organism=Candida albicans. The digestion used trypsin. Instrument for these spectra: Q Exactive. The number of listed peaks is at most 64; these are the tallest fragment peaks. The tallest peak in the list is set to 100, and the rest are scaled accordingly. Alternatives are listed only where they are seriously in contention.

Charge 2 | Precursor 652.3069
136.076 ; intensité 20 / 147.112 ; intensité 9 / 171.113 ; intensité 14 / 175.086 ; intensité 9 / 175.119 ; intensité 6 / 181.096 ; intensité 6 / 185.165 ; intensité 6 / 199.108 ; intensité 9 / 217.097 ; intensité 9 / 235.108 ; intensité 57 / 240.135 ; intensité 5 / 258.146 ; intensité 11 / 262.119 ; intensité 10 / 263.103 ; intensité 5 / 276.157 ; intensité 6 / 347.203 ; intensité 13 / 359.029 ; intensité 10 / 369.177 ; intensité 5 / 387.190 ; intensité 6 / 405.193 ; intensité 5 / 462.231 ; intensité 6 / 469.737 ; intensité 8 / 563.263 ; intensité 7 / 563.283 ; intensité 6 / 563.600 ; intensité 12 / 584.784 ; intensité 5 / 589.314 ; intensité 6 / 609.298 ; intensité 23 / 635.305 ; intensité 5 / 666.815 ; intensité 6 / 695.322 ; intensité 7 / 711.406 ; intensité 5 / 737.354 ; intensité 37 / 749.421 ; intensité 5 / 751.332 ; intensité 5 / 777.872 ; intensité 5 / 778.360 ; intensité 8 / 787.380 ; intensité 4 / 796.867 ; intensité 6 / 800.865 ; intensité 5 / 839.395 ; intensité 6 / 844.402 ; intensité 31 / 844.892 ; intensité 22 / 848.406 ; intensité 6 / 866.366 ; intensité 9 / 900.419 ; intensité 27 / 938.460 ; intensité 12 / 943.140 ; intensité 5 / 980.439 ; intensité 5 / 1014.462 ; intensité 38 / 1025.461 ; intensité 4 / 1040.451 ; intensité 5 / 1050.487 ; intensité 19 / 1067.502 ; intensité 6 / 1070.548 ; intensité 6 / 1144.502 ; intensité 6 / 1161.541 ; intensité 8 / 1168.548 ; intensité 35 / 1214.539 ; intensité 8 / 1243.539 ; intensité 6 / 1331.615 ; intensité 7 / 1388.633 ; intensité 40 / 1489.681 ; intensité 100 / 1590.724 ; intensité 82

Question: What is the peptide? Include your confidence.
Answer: AAFNYQFDATR
Confidence: confident
Lower-ranked matches: none close

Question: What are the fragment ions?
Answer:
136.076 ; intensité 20 immonium Y / 147.112 ; intensité 9 ? / 171.113 ; intensité 14 ? / 175.086 ; intensité 9 ? / 175.119 ; intensité 6 y1+ / 181.096 ; intensité 6 ? / 185.165 ; intensité 6 ? / 199.108 ; intensité 9 ? / 217.097 ; intensité 9 ? / 235.108 ; intensité 57 ? / 240.135 ; intensité 5 ? / 258.146 ; intensité 11 ? / 262.119 ; intensité 10 ? / 263.103 ; intensité 5 ? / 276.157 ; intensité 6 ? / 347.203 ; intensité 13 y3+ / 359.029 ; intensité 10 ? / 369.177 ; intensité 5 y6++ / 387.190 ; intensité 6 ? / 405.193 ; intensité 5 ? / 462.231 ; intensité 6 y4+ / 469.737 ; intensité 8 ? / 563.263 ; intensité 7 ? / 563.283 ; intensité 6 ? / 563.600 ; intensité 12 ? / 584.784 ; intensité 5 ? / 589.314 ; intensité 6 ? / 609.298 ; intensité 23 y5+ / 635.305 ; intensité 5 ? / 666.815 ; intensité 6 ? / 695.322 ; intensité 7 b6+ / 711.406 ; intensité 5 ? / 737.354 ; intensité 37 y6+ / 749.421 ; intensité 5 ? / 751.332 ; intensité 5 ? / 777.872 ; intensité 5 ? / 778.360 ; intensité 8 ? / 787.380 ; intensité 4 ? / 796.867 ; intensité 6 ? / 800.865 ; intensité 5 ? / 839.395 ; intensité 6 ? / 844.402 ; intensité 31 ? / 844.892 ; intensité 22 ? / 848.406 ; intensité 6 ? / 866.366 ; intensité 9 ? / 900.419 ; intensité 27 y7+ / 938.460 ; intensité 12 ? / 943.140 ; intensité 5 ? / 980.439 ; intensité 5 ? / 1014.462 ; intensité 38 y8+ / 1025.461 ; intensité 4 ? / 1040.451 ; intensité 5 ? / 1050.487 ; intensité 19 ? / 1067.502 ; intensité 6 ? / 1070.548 ; intensité 6 ? / 1144.502 ; intensité 6 y9-NH3+ / 1161.541 ; intensité 8 y9+ / 1168.548 ; intensité 35 ? / 1214.539 ; intensité 8 y10-H2O+ / 1243.539 ; intensité 6 ? / 1331.615 ; intensité 7 ? / 1388.633 ; intensité 40 ? / 1489.681 ; intensité 100 ? / 1590.724 ; intensité 82 ?

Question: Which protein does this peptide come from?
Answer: Lipid-binding protein (PIL1, A0A1D8PDD1), residues 197 to 207.

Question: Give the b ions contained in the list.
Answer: b6.